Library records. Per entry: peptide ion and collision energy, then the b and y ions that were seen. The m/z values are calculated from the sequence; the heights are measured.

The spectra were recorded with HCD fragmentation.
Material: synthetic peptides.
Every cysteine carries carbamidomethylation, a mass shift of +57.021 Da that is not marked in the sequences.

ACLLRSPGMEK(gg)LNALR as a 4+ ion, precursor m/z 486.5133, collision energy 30
175.119	16 y1
232.075	54 b2
288.203	14 y2
293.687	2 y5²⁺
307.676	3 b5²⁺
345.159	6 b3
351.192	2 b6²⁺
359.240	33 y3
414.756	12 y6²⁺
458.243	6 b4
473.283	100 y4
479.277	4 y7²⁺
493.749	2 b9²⁺
533.631	41 y13³⁺
544.798	4 y8²⁺
558.270	4 b10²⁺
571.326	28 y14³⁺
573.308	2 y9²⁺
586.367	73 y5
614.344	6 b5
621.835	10 y10²⁺
624.670	12 y15³⁺
665.351	2 y11²⁺
679.339	2 b11²⁺
701.376	7 b6
743.401	14 y12²⁺
799.943	16 y13²⁺
828.505	15 y6
855.451	5 b8
856.485	7 y14²⁺
957.548	7 y7
986.491	3 b9
1115.534	2 b10
1145.609	2 y9

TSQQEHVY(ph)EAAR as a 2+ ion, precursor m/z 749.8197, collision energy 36
175.119	33 y1
189.087	9 b2
246.156	14 y2
317.146	7 b3
317.193	31 y3
445.204	12 b4
446.236	15 y4
463.200	41 y7²⁺
527.206	1 b8²⁺
527.721	2 y8²⁺
574.247	14 b5
591.751	2 y9²⁺
655.780	2 y10²⁺
689.265	85 y5
699.296	24 y11²⁺
711.306	20 b6
788.334	83 y6
810.374	11 b7
925.393	100 y7
1053.404	2 b8
1054.435	28 y8
1182.494	8 y9
1253.483	4 b10
1324.521	2 b11

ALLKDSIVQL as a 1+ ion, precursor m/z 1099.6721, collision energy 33
185.128	54 b2
260.160	7 y2
298.213	38 b3
426.307	16 b4
541.334	83 b5
628.366	100 b6
741.451	55 b7
802.467	20 y7
840.519	41 b8
968.578	8 b9

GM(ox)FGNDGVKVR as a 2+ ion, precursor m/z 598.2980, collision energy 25
175.119	23 y1
205.064	49 b2
274.187	12 y2
352.133	12 b3
394.225	1 y7²⁺
402.282	20 y3
409.154	4 b4
422.735	12 y8²⁺
496.270	100 y9²⁺
501.351	2 y4
523.197	2 b5
558.372	41 y5
569.787	10 y10²⁺
638.224	11 b6
673.399	17 y6
787.442	19 y7
794.314	2 b8
844.464	54 y8
922.409	2 b9
991.532	75 y9
1021.477	9 b10

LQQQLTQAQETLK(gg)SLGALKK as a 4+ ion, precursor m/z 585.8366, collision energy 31
147.113	26 y1
242.150	42 b2
275.208	16 y2
370.208	21 b3
388.292	7 y3
459.329	6 y4
479.806	9 y8²⁺
498.267	61 b4
516.350	39 y5
536.348	7 y9²⁺
577.332	12 y15³⁺
586.872	29 y10²⁺
611.351	41 b5
629.434	14 y6
651.393	48 y11²⁺
712.399	15 b6
715.422	31 y12²⁺
716.466	41 y7
750.941	100 y13²⁺
814.970	32 y14²⁺
840.457	9 b7
865.494	33 y15²⁺
958.604	24 y8
1071.688	8 y9
1172.736	10 y10

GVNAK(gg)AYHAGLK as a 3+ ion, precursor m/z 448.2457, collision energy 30
136.074	38 immonium Y
147.113	51 y1
157.097	42 b2
260.197	7 y2
263.161	7 y5²⁺
271.140	23 b3
317.218	18 y3
342.177	8 b4
380.211	21 y7²⁺
388.255	37 y4
501.280	49 y8²⁺
525.314	27 y5
536.799	74 y9²⁺
593.820	46 y10²⁺
688.378	44 y6
759.415	100 y7
1001.553	28 y8

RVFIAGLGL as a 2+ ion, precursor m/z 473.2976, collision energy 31
132.102	35 y1
189.123	61 y2
294.187	6 b5²⁺
302.207	3 y3
322.698	3 b6²⁺
403.245	4 b3
516.329	13 b4
587.366	17 b5
644.388	100 b6
757.472	59 b7
814.493	45 b8

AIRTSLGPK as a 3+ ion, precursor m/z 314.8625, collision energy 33
122.586	3 y2²⁺
147.113	36 y1
151.097	2 y3²⁺
171.118	2 b3²⁺
185.128	6 b2
207.639	2 y4²⁺
244.166	77 y2
301.187	100 y3
341.230	17 b3
379.730	29 y7²⁺
414.271	20 y4
436.272	30 y8²⁺
442.277	8 b4
529.309	37 b5
602.351	7 y6
699.415	3 b7

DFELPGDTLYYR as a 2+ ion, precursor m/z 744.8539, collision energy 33
175.119	4 y1
263.103	61 b2
338.182	3 y2
392.145	52 b3
492.743	18 y8²⁺
501.246	3 y3
505.229	2 b4
549.285	2 y9²⁺
614.330	2 y4
715.377	17 y5
830.404	3 y6
887.426	9 y7
984.479	100 y8
1097.563	7 y9
1226.605	3 y10

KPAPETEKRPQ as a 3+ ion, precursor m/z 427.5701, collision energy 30
147.076	3 y1
226.155	2 b2
244.129	7 y2
264.666	2 y4²⁺
297.192	3 b3
329.188	2 y5²⁺
379.711	10 y6²⁺
400.230	6 y3
444.233	2 y7²⁺
492.759	100 y8²⁺
523.287	3 b5
528.278	20 y9²⁺
576.804	54 y10²⁺
624.335	2 b6
657.368	9 y5
758.416	12 y6
887.458	5 y7
984.511	15 y8
1055.548	1 y9

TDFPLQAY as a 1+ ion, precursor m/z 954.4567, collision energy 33
182.081	51 y1
217.082	39 b2
253.118	5 y2
364.150	81 b3
381.177	41 y3
461.203	79 b4
494.261	9 y4
574.287	58 b5
591.314	100 y5
702.346	17 b6
738.382	23 y6
773.383	17 b7

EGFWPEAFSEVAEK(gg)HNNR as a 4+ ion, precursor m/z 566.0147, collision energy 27
175.119	3 y1
187.071	2 b2
334.140	7 b3
361.188	2 y8³⁺
391.704	4 y5²⁺
403.205	4 y3
433.213	3 y10³⁺
456.226	3 y6²⁺
482.236	7 y11³⁺
491.744	19 y7²⁺
520.219	5 b4
540.264	6 y4
541.279	26 y8²⁺
581.280	100 y14³⁺
605.800	14 y9²⁺
617.272	4 b5
643.306	10 y15³⁺
649.316	59 y10²⁺
722.850	29 y11²⁺
746.314	5 b6
758.369	35 y12²⁺
782.402	4 y5
817.352	9 b7
822.890	13 y13²⁺
871.416	9 y14²⁺
911.444	3 y6
982.481	5 y7

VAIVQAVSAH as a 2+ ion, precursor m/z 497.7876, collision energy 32
156.077	65 y1
171.113	74 b2
227.114	22 y2
284.197	70 b3
306.659	6 y6²⁺
314.146	60 y3
356.193	12 y7²⁺
383.265	8 b4
413.214	28 y4
484.251	67 y5
511.324	4 b5
582.361	4 b6
612.310	72 y6
711.378	100 y7
824.462	35 y8
895.500	20 y9